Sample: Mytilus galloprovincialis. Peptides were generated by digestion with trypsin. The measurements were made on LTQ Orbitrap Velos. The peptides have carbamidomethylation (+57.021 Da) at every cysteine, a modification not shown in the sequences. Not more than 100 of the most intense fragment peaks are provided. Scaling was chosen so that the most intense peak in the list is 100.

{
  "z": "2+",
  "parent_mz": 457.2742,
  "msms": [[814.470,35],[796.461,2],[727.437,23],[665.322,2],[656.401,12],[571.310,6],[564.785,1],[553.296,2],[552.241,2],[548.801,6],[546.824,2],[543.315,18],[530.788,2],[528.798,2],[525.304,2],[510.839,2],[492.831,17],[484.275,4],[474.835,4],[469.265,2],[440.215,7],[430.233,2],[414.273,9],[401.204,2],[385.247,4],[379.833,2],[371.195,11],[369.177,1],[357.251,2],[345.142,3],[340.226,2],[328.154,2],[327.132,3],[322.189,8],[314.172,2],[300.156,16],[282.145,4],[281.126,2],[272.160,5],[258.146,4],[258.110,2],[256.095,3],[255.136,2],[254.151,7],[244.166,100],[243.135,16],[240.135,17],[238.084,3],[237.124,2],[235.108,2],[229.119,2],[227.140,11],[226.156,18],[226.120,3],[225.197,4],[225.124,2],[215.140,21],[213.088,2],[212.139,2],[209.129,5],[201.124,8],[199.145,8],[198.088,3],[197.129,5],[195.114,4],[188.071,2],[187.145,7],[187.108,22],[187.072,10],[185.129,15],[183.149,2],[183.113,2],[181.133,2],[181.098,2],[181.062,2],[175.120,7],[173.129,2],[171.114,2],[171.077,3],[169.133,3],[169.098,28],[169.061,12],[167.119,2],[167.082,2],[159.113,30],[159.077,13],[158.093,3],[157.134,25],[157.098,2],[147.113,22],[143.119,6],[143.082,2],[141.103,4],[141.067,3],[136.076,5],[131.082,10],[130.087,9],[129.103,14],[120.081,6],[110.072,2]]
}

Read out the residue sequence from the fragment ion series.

The precursor has m/z 457.2742 and charge 2+, which gives a neutral mass of 912.534 Da.

With water plus a proton (19.018) as the starting point, the y ladder from the C-terminus reads:
y1 147.113: +128.095 = K
y2 244.166: +97.053 = P
y3 357.251: +113.085 = L/I
y4 414.273: +57.022 = G
y5 543.315: +129.042 = E
y6 656.401: +113.086 = L/I
y7 727.437: +71.036 = A
y8 814.470: +87.033 = S
MH+ - last y ion: 99.07 = V

Beginning at a proton (1.007), read the b ions from the N-terminus:
b2 187.108: +186.101 = perhaps S + V (order unknown)
b3 258.146: +71.038 = A

The peptide assignment is VSALEGIPK, for which the calculated mass is 912.528 Da. The masses do not tell L from I, so that choice is not read from the ladders.

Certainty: high, 99%
Peaks accounted for:
- y1-H2O, 129.103
- y1-NH3, 130.087
- internal-SA-CO, 131.082
- internal-SA-H2O, 141.067
- internal-GI-CO, 143.119
- y1, 147.113
- internal-AL-CO, 157.134
- internal-SA, 159.077
- a2, 159.113
- internal-EG-H2O, 169.061
- b2-H2O, 169.098
- internal-GI, 171.114
- internal-AL, 185.129
- internal-EG, 187.072
- b2, 187.108
- internal-LE-CO, 215.140
- internal-LE-H2O, 225.124
- y2-H2O, 226.156
- y2-NH3, 227.140
- b3-H2O, 240.135
- internal-LE, 243.135
- y2, 244.166
- b3, 258.146
- y5++, 272.160
- internal-LEG-H2O, 282.145
- internal-LEG, 300.156
- internal-ALE, 314.172
- y3-NH3, 340.226
- y3, 357.251
- internal-ALEG, 371.195
- internal-SALE, 401.204
- y4, 414.273
- y5-H2O, 525.304
- y5, 543.315
- y6, 656.401
- y7, 727.437
- y8-H2O, 796.461
- y8, 814.470